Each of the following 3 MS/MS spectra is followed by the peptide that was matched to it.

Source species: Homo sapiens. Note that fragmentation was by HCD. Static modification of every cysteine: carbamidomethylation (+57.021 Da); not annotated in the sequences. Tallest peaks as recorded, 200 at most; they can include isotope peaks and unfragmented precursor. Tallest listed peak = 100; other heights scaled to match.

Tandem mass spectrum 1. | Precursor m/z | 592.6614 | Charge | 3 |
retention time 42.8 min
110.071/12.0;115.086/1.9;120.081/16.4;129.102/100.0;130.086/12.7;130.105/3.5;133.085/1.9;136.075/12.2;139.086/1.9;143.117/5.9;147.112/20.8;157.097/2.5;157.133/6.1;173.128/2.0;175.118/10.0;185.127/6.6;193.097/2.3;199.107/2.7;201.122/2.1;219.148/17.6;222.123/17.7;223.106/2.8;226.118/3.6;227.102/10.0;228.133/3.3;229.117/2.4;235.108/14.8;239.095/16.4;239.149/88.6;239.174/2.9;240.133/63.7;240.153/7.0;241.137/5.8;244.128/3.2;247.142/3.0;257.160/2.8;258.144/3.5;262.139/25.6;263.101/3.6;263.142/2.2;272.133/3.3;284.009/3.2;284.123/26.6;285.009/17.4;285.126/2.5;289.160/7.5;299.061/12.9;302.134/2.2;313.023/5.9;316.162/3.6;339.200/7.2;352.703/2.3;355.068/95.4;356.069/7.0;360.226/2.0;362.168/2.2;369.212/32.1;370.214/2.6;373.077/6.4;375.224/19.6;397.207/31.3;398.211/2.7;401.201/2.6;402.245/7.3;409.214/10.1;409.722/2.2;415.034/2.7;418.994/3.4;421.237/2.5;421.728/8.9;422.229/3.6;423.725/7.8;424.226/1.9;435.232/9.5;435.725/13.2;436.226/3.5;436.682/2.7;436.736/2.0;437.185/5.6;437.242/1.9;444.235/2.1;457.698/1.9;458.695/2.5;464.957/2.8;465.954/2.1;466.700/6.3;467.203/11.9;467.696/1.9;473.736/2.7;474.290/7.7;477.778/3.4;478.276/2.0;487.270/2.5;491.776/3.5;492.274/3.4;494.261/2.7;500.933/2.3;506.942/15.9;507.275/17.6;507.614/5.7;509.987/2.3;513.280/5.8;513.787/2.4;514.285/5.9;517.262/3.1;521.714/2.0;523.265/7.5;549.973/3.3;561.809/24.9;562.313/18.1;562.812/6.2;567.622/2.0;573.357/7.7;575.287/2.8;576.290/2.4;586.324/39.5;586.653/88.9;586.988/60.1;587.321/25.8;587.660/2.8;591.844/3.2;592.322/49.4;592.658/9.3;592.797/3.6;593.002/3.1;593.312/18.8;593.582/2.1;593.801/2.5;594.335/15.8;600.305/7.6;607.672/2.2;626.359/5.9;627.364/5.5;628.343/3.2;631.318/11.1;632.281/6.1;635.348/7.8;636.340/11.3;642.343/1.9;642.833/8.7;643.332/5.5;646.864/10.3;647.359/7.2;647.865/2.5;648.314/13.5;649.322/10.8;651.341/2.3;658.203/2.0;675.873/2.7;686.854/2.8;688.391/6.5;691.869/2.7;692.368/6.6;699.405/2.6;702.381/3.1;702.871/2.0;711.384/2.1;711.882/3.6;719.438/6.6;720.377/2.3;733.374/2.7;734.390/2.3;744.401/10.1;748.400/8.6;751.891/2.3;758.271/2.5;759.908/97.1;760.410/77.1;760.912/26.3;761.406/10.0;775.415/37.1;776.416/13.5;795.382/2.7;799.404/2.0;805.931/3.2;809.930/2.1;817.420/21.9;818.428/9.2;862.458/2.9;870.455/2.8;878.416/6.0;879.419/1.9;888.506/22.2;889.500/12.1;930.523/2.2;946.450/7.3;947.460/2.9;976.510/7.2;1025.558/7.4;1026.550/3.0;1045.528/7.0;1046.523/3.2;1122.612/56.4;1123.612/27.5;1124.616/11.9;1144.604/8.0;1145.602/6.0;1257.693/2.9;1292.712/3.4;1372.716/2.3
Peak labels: 147.112 [y1+]; 262.139 [y2+]; 375.224 [y3+]; 474.290 [y4+]; 573.357 [y5+]; 688.391 [y6+]; 775.415 [y7+]; 888.506 [y8+]; 1025.558 [y9+]; 513.280 [y9++]; 1122.612 [y10+]; 561.809 [y10++]; 1292.712 [y12+]; 646.864 [y12++]; 711.384 [y13++]; 759.908 [y14++]; 506.942 [y14+++]; 257.160 [b2+]; 444.235 [b8++]; 651.341 [b12++]; 129.102 [y1-H2O+]; 130.086 [y1-NH3+]; 244.128 [y2-H2O+]; 702.381 [y13-H2O++]; 702.871 [y13-NH3++]; 239.149 [b2-H2O+]; 240.133 [b2-NH3+]; 120.081 [b2-H2O++]; 635.348 [b6-H2O+]; 435.232 [b8-H2O++]; 435.725 [b8-NH3++]; 491.776 [b9-H2O++]; 642.343 [b12-H2O++]; 642.833 [b12-NH3++]; 691.869 [b13-H2O++]; 692.368 [b13-NH3++]; 805.931 [b15-H2O++]; 586.324 [precursor-H2O+++]; 586.653 [precursor-NH3+++]; 592.322 [precursor+++]; 173.128 [int(IS-CO)]; 199.107 [int(PE-CO)]; 201.122 [int(IS)]; 227.102 [int(PE)]; 229.117 [int(LD)]; 284.123 [int(PEG)]; 302.134 [int(SDV)]; 397.207 [int(PEGL)]; 401.201 [int(SDVV)]; 494.261 [int(PEGLP)]; 631.318 [int(PEGLPH)]; 110.071 [Imm-H]; 130.105 [y1-H2O+ isotope]; 240.153 [b2-H2O+ isotope]; 241.137 [b2-NH3+ isotope]; 263.142 [y2+ isotope]; 285.126 [int(PEG) isotope]; 398.211 [int(PEGL) isotope]; 436.226 [b8-NH3++ isotope]; 492.274 [b9-H2O++ isotope]; 507.275 [y14+++ isotope]; 507.614 [y14+++ 2nd isotope]; 562.313 [y10++ isotope]; 562.812 [y10++ 2nd isotope]; 586.988 [precursor-NH3+++ isotope]; 587.321 [precursor-NH3+++ 2nd isotope]; 587.660 [precursor-NH3+++ 3rd isotope]; 592.658 [precursor+++ isotope]; 643.332 [b12-NH3++ isotope]; 711.882 [y13++ isotope]; 760.410 [y14++ isotope]; 760.912 [y14++ 2nd isotope]; 776.416 [y7+ isotope]; 1123.612 [y10+ isotope]; 1124.616 [y10+ 2nd isotope]
Candidates, best first:
- QKPEGLPHISDVVLDK isolated at M+1 (prob. 0.90)

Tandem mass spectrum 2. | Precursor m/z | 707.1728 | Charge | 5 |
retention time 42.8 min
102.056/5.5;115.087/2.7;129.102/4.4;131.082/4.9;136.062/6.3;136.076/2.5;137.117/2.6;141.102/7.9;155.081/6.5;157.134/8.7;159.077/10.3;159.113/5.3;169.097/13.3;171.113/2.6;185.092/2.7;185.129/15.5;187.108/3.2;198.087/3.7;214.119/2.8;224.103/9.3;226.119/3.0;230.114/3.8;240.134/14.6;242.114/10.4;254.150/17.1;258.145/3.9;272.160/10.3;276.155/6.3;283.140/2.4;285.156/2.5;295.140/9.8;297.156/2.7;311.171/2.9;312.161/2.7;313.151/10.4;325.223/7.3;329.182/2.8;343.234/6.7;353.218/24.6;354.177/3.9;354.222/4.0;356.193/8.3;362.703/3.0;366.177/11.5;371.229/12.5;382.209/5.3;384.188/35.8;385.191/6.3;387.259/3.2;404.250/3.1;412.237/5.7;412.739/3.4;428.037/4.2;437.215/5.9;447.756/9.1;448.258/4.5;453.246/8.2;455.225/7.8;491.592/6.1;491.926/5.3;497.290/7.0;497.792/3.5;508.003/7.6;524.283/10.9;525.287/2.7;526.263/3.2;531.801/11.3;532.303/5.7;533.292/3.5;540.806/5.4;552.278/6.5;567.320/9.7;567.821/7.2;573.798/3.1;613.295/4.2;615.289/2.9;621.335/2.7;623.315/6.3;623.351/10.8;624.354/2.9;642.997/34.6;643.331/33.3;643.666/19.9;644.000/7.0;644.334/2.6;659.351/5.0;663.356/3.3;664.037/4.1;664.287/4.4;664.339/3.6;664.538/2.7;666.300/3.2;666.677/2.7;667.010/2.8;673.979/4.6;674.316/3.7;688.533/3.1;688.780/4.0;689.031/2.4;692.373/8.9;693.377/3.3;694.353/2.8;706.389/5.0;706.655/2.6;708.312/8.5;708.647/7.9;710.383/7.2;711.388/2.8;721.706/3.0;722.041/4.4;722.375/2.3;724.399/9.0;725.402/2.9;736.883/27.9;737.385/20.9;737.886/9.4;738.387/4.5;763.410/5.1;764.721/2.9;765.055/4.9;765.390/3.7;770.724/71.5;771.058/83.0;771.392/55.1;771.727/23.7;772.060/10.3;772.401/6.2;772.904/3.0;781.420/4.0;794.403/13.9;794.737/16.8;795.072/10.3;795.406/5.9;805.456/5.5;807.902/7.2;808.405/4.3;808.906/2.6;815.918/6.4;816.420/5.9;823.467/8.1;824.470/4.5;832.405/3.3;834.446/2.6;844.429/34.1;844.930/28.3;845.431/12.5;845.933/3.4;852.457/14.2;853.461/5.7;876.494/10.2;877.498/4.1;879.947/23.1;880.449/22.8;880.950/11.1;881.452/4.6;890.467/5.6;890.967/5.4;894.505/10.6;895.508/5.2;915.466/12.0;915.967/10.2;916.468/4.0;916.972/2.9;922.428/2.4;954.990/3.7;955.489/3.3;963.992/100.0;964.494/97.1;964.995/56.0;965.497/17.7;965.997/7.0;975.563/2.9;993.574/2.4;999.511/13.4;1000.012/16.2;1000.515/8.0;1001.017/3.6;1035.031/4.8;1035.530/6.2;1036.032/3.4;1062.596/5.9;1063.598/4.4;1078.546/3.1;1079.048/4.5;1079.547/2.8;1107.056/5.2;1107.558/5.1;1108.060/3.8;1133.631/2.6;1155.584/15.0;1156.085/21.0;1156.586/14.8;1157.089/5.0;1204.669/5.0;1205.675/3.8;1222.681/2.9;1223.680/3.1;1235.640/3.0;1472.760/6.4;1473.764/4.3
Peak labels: 276.155 [y2+]; 404.250 [y3+]; 533.292 [y4+]; 1472.760 [y13+]; 736.883 [y13++]; 491.592 [y13+++]; 815.918 [y15++]; 844.429 [y16++]; 879.947 [y17++]; 915.466 [y18++]; 963.992 [y19++]; 642.997 [y19+++]; 999.511 [y20++]; 666.677 [y20+++]; 1035.031 [y21++]; 1078.546 [y22++]; 1107.056 [y23++]; 1155.584 [y24++]; 770.724 [y24+++]; 794.403 [y25+++]; 185.129 [b2+]; 272.160 [b3+]; 371.229 [b4+]; 724.399 [b9+]; 823.467 [b10+]; 894.505 [b11+]; 993.574 [b12+]; 1222.681 [b15+]; 258.145 [y2-H2O+]; 954.990 [y19-H2O++]; 254.150 [b3-H2O+]; 353.218 [b4-H2O+]; 805.456 [b10-H2O+]; 876.494 [b11-H2O+]; 975.563 [b12-H2O+]; 1062.596 [b13-H2O+]; 1133.631 [b14-H2O+]; 1204.669 [b15-H2O+]; 157.134 [a2+]; 343.234 [a4+]; 131.082 [int(AS-CO)]; 141.102 [int(PA-CO)]; 155.081 [int(PG)]; 159.077 [int(AS)]; 159.113 [int(SV-CO)]; 169.097 [int(PA)]; 171.113 [int(AV)]; 187.108 [int(SV)]; 214.119 [int(AAA)]; 224.103 [int(PGS-H2O)]; 226.119 [int(PAG)]; 230.114 [int(SAA)]; 240.134 [int(AAP)]; 242.114 [int(PGS)]; 283.140 [int(PAGG)]; 285.156 [int(GGAV)]; 297.156 [int(AAPG)]; 311.171 [int(AAPA)]; 313.151 [int(APGS)]; 329.182 [int(AVSA)]; 354.177 [int(PAGGA)]; 384.188 [int(PGSAA)]; 453.246 [int(PAGGAV)]; 455.225 [int(PAAGSA)]; 102.056 [Imm-E]; 354.222 [b4-H2O+ isotope]; 385.191 [int(PGSAA) isotope]; 491.926 [y13+++ isotope]; 643.331 [y19+++ isotope]; 643.666 [y19+++ 2nd isotope]; 644.000 [y19+++ 3rd isotope]; 667.010 [y20+++ isotope]; 725.402 [b9+ isotope]; 737.385 [y13++ isotope]; 737.886 [y13++ 2nd isotope]; 738.387 [y13++ 3rd isotope]; 771.058 [y24+++ isotope]; 771.392 [y24+++ 2nd isotope]; 771.727 [y24+++ 3rd isotope]; 794.737 [y25+++ isotope]; 795.072 [y25+++ 2nd isotope]; 795.406 [y25+++ 3rd isotope]; 816.420 [y15++ isotope]; 824.470 [b10+ isotope]; 844.930 [y16++ isotope]; 845.431 [y16++ 2nd isotope]; 845.933 [y16++ 3rd isotope]; 877.498 [b11-H2O+ isotope]; 880.449 [y17++ isotope]; 880.950 [y17++ 2nd isotope]; 881.452 [y17++ 3rd isotope]; 895.508 [b11+ isotope]; 915.967 [y18++ isotope]; 916.468 [y18++ 2nd isotope]; 916.972 [y18++ 3rd isotope]; 955.489 [y19-H2O++ isotope]; 964.494 [y19++ isotope]; 964.995 [y19++ 2nd isotope]; 965.497 [y19++ 3rd isotope]; 1000.012 [y20++ isotope]; 1000.515 [y20++ 2nd isotope]; 1001.017 [y20++ 3rd isotope]; 1035.530 [y21++ isotope]; 1036.032 [y21++ 2nd isotope]; 1063.598 [b13-H2O+ isotope]; 1079.048 [y22++ isotope]; 1079.547 [y22++ 2nd isotope]; 1107.558 [y23++ isotope]; 1108.060 [y23++ 2nd isotope]; 1156.085 [y24++ isotope]; 1156.586 [y24++ 2nd isotope]; 1157.089 [y24++ 3rd isotope]; 1205.675 [b15-H2O+ isotope]; 1223.680 [b15+ isotope]; 1473.764 [y13+ isotope]
Candidates, best first:
- LASVPAGGAVAVSAAPGSAAPAAGSAPAAAEEKKDEKKE (prob. 0.99)

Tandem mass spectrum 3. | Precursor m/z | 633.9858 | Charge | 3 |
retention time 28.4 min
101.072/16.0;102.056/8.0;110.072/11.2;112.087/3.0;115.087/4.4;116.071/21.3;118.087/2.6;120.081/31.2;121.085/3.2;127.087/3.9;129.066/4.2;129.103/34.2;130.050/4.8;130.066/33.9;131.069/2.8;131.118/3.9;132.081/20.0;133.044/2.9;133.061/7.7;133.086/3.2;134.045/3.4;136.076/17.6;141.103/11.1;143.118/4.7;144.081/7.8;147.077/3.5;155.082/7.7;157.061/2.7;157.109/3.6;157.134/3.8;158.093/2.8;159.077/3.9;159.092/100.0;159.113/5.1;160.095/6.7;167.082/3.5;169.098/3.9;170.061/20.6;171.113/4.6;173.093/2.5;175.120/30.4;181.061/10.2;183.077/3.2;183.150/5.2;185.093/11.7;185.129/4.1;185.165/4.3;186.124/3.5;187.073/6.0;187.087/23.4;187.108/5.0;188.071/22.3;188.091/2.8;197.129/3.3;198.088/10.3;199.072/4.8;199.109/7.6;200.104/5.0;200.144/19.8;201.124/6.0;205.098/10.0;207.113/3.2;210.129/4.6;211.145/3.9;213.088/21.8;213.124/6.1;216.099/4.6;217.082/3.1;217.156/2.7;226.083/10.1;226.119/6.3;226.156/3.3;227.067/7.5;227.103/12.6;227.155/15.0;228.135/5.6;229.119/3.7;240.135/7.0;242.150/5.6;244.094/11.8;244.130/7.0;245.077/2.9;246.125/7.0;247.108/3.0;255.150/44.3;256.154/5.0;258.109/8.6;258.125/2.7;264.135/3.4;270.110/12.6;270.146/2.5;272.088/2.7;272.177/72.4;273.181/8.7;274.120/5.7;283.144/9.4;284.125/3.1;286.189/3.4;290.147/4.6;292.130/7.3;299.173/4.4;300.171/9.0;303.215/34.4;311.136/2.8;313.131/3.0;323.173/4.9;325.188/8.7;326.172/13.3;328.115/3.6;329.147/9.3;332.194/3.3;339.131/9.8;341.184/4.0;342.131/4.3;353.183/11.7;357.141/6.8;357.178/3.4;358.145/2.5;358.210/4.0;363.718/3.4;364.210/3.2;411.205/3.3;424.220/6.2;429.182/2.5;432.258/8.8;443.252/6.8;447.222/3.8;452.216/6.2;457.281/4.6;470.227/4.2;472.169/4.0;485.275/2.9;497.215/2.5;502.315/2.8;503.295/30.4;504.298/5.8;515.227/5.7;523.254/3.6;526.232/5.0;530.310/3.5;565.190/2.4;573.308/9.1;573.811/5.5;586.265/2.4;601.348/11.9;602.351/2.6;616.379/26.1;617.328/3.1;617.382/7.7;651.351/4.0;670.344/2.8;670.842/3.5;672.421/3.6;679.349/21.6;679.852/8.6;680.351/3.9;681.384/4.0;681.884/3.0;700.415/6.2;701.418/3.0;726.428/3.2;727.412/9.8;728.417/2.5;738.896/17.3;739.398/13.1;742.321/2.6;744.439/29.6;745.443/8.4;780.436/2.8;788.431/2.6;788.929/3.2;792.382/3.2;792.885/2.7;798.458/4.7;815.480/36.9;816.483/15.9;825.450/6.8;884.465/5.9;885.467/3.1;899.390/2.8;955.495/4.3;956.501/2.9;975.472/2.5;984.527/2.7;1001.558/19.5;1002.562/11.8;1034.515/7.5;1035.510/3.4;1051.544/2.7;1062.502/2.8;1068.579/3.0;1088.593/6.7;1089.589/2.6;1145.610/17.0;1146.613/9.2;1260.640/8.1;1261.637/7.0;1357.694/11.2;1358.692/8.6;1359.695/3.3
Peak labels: 175.120 [y1+]; 303.215 [y2+]; 432.258 [y3+]; 503.295 [y4+]; 616.379 [y5+]; 744.439 [y6+]; 815.480 [y7+]; 1001.558 [y8+]; 1088.593 [y9+]; 1145.610 [y10+]; 573.308 [y10++]; 1260.640 [y11+]; 1357.694 [y12+]; 679.349 [y12++]; 300.171 [b2+]; 899.390 [b8+]; 157.109 [y1-H2O+]; 158.093 [y1-NH3+]; 286.189 [y2-NH3+]; 726.428 [y6-H2O+]; 727.412 [y6-NH3+]; 363.718 [y6-H2O++]; 364.210 [y6-NH3++]; 984.527 [y8-NH3+]; 670.344 [y12-H2O++]; 670.842 [y12-NH3++]; 792.382 [y14-NH3++]; 411.205 [b3-NH3+]; 526.232 [b4-NH3+]; 272.177 [a2+]; 270.110 [int(PDG)]; 328.115 [int(DPD)]; 357.141 [int(PDGS)]; 357.178 [int(IQD)]; 101.072 [Imm-Q]; 102.056 [Imm-E]; 112.087 [Imm-R-NH3]; 159.092 [Imm-W]; 160.095 [Imm-W isotope]; 273.181 [a2+ isotope]; 358.145 [int(PDGS) isotope]; 504.298 [y4+ isotope]; 573.811 [y10++ isotope]; 617.382 [y5+ isotope]; 679.852 [y12++ isotope]; 680.351 [y12++ 2nd isotope]; 728.417 [y6-NH3+ isotope]; 745.443 [y6+ isotope]; 792.885 [y14-NH3++ isotope]; 816.483 [y7+ isotope]; 1002.562 [y8+ isotope]; 1089.589 [y9+ isotope]; 1146.613 [y10+ isotope]; 1261.637 [y11+ isotope]; 1358.692 [y12+ isotope]; 1359.695 [y12+ 2nd isotope]
Candidates, best first:
- WIQDPDGSWAQIAEKR (prob. 0.99)